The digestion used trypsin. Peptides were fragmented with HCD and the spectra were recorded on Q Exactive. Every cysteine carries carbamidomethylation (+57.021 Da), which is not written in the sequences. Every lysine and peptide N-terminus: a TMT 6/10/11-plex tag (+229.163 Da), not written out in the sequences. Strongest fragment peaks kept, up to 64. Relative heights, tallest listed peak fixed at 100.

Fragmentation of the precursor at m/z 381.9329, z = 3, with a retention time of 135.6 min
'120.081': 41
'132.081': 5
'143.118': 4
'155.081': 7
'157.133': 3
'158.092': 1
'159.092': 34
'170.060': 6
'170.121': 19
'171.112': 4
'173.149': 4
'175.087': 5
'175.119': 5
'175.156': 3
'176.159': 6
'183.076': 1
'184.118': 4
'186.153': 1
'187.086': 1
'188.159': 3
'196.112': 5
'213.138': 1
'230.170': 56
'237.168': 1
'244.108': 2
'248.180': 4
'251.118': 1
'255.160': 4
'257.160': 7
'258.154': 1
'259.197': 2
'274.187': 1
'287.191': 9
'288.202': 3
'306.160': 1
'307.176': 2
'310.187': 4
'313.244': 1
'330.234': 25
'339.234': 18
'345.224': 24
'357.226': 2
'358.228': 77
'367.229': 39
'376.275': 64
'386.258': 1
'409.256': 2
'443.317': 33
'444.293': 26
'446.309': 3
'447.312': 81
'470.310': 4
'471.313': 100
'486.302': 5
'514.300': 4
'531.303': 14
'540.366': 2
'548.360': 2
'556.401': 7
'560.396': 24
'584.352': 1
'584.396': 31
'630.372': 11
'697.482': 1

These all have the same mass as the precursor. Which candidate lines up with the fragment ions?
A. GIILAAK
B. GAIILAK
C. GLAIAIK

Result: B, GAIILAK.

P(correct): 98%
Matched peaks: 376.28 is y(1), 447.31 is y(2), 560.40 is y(3), 287.19 is b(1), 358.23 is b(2), 471.31 is b(3), 584.40 is b(4), 697.48 is b(5), 259.20 is a(1), 330.23 is a(2), 443.32 is a(3), 556.40 is a(4), 230.17 is intact tag